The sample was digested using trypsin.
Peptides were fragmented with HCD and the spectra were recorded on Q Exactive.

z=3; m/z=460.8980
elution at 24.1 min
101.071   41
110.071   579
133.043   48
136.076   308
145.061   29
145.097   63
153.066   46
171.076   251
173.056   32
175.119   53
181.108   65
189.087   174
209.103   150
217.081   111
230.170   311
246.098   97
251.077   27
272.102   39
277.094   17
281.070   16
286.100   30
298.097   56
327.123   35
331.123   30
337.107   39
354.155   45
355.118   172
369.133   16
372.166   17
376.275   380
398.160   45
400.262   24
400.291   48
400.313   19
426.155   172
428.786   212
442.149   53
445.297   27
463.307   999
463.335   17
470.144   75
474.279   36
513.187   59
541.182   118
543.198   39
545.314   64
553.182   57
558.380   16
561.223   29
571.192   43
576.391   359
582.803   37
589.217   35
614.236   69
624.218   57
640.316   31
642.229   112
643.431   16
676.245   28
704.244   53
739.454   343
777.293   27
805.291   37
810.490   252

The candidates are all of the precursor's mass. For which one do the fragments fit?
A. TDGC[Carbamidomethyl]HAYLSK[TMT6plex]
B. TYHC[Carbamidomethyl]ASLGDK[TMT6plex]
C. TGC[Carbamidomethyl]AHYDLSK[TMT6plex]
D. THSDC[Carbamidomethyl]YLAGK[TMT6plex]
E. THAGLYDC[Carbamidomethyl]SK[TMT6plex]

Answer A: TDGC[Carbamidomethyl]HAYLSK[TMT6plex]. b and y ions matched: 13 for A, 2 for B, 5 for C, 2 for D and 3 for E.

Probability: 99%
Matched peaks: {"y(2)": 463.31, "Imm-H": 110.07, "y(1)": 376.28, "y(3)": 576.39, "y(4)": 739.45, "tag ion": 230.17, "Imm-Y": 136.08, "y(5)": 810.49, "a(2)": 189.09, "internal-GC[Carbamidomethyl]HA": 426.16, "internal-GC[Carbamidomethyl]H": 355.12, "internal-HA": 209.10, "b(6)": 642.23, "b(2)": 217.08, "internal-DGC[Carbamidomethyl]H": 470.14, "a(6)": 614.24, "internal-HA-CO": 181.11, "b(6)-H2O": 624.22, "b(5)-H2O": 553.18, "internal-C[Carbamidomethyl]H": 298.10, "Imm-C(cam)": 133.04, "b(5)": 571.19, "a(5)": 543.20, "b(7)": 805.29, "y(8)++": 582.80, "y(6)++": 474.28, "internal-DG": 173.06, "y(9)++": 640.32, "b(5)++": 286.10, "internal-DG-CO": 145.06, "y(2)-H2O": 445.30, "a(7)": 777.29, "b(5)-H2O++": 277.09, "internal-HAY": 372.17, "internal-C[Carbamidomethyl]HA": 369.13, "y(3)-H2O": 558.38}